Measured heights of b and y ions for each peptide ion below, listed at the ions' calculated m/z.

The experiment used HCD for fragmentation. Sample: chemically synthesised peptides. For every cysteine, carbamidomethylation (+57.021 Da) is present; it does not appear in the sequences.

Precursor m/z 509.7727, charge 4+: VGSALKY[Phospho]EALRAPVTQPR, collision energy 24
157.10	5	b2
244.13	1	b3
272.17	4	y2
400.23	1	y3
447.23	1	b12^3
501.28	6	y4
519.31	2	y9^2
536.95	2	y13^3
554.83	3	y10^2
574.64	8	y14^3
598.32	8	y15^3
621.32	2	b17^3
627.33	42	y16^3
646.34	100	y17^3
670.34	5	b12^2
740.87	2	y12^2
768.40	5	b14^2
804.92	1	y13^2

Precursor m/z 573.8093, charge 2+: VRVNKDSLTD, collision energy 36
134.04	13	y1
235.09	98	y2
256.18	21	b2
299.20	3	b5^2
355.25	7	b3
356.71	37	b6^2
400.22	46	b7^2
456.77	13	b8^2
469.29	39	b4
507.29	10	b9^2
597.38	38	b5
678.33	3	y6
712.41	100	b6
792.37	1	y7
799.44	49	b7
891.44	2	y8
912.53	35	b8
1013.57	1	b9

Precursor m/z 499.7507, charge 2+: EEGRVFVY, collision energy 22
182.08	100	y1
259.09	5	b2
281.15	23	y2
359.68	5	b6^2
409.21	12	b7^2
428.22	2	y3
472.22	1	b4
571.28	4	b5
718.35	26	b6
740.41	17	y6
817.42	55	b7
869.45	2	y7

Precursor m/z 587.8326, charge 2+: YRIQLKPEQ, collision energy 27
276.12	3	y2
320.17	3	b2
373.17	68	y3
433.26	1	b3
450.28	9	b7^2
501.27	8	y4
514.80	29	b8^2
561.31	5	b4
614.35	3	y5
674.40	12	b5
802.49	100	b6
855.49	4	y7
1028.59	10	b8

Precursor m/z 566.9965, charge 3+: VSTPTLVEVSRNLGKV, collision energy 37
118.09	19	y1
187.11	31	b2
246.18	22	y2
303.20	22	y3
416.29	3	y4
436.77	6	y8^2
501.29	25	y9^2
530.33	3	y5
550.82	38	y10^2
607.37	25	y11^2
657.89	22	y12^2
686.43	9	y6
698.41	16	b7
706.42	41	y13^2
756.94	6	y14^2
773.46	41	y7
872.53	44	y8
1001.57	100	y9
1100.64	72	y10
1213.73	28	y11
1314.77	16	y12
1411.83	6	y13

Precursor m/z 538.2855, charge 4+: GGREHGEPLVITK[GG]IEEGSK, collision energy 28
115.05	5	b2
147.11	11	y1
234.14	3	y2
269.13	8	b5^2
291.17	9	y3
297.64	6	b6^2
331.67	5	y6^2
362.16	28	b7^2
410.69	12	b8^2
416.22	4	b12^3
420.21	13	y4
452.74	11	y7^2
467.23	45	b9^2
476.61	10	y12^3
496.94	4	b13^3
503.26	32	y8^2
516.76	100	b10^2
538.63	12	y14^3
549.25	40	y5
559.81	8	y9^2
573.31	39	b11^2
609.34	6	y10^2
623.83	16	b12^2
662.34	55	y6
679.36	11	y17^3
714.41	14	y12^2
723.32	20	b7
744.90	7	b13^2
904.47	17	y7
933.45	4	b9
1005.52	23	y8
1032.52	6	b10
1118.61	5	y9

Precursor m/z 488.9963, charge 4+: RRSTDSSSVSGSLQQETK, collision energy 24
147.11	9	y1
235.12	2	b6^3
248.16	8	y2
308.66	4	b5^2
317.16	4	y5^2
355.18	2	b10^3
373.71	8	y6^2
377.20	4	y3
403.19	2	b12^3
417.22	6	y7^2
439.21	35	b8^2
445.73	1	y8^2
488.74	100	b9^2
505.26	19	y4
526.26	6	b15^3
532.26	19	b10^2
560.77	32	b11^2
569.27	2	b16^3
602.96	1	b17^3
604.29	73	b12^2
633.32	43	y5
660.83	20	b13^2
724.86	6	b14^2
746.40	14	y6
833.44	5	y7
890.46	5	y8
977.49	4	y9

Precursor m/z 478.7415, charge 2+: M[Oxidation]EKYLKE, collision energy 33
148.06	94	y1
276.16	100	y2
277.09	33	b2
389.24	25	y3
552.30	44	y4
568.24	69	b4
680.40	45	y5
681.33	72	b5
809.44	20	y6

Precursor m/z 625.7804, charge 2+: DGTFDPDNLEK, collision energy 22
147.11	7	y1
173.06	4	b2
274.10	49	b3
276.16	8	y2
358.18	3	y6^2
389.24	3	y3
421.17	7	b4
489.23	8	y8^2
503.28	4	y4
536.20	26	b5
539.76	15	y9^2
568.27	2	y10^2
618.31	2	y5
715.36	100	y6
830.39	62	y7
975.41	3	b9
977.46	50	y8
1078.51	2	y9
1104.45	3	b10

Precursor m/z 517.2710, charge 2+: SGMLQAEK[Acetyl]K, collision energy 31
145.06	10	b2
147.11	16	y1
276.10	91	b3
317.22	56	y2
379.72	13	y6^2
389.19	16	b4
445.24	5	y7^2
446.26	21	y3
517.30	100	y4
645.36	93	y5
717.32	1	b7
758.44	98	y6
889.48	12	y7
946.50	6	y8

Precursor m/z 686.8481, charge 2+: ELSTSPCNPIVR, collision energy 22
175.12	9	y1
243.13	12	b2
274.19	2	y2
330.17	8	b3
428.23	16	y7^2
431.21	2	b4
471.74	8	y8^2
484.32	13	y4
518.25	17	b5
522.27	6	y9^2
565.78	26	y10^2
598.37	4	y5
622.33	2	y11^2
855.45	100	y7
942.48	30	y8
1043.53	10	y9
1130.56	14	y10

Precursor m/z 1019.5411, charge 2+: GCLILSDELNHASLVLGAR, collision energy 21
175.12	41	y1
218.06	13	b2
303.18	80	y3
331.14	81	b3
416.26	59	y4
444.23	78	b4
515.33	56	y5
557.31	54	b5
628.41	28	y6
640.36	15	y12^2
644.34	28	b6
715.45	63	y7
741.39	57	y14^2
759.37	44	b7
786.48	76	y8
797.93	61	y15^2
854.47	57	y16^2
888.41	24	b8
911.02	43	y17^2
923.54	70	y9
1001.50	63	b9
1037.59	83	y10
1115.54	20	b10
1150.67	43	y11
1252.60	41	b11
1279.71	70	y12
1323.64	39	b12
1394.74	39	y13
1410.67	15	b13
1481.77	100	y14
1523.75	26	b14
1594.85	57	y15
1622.82	43	b15
1735.90	35	b16
1863.96	20	b18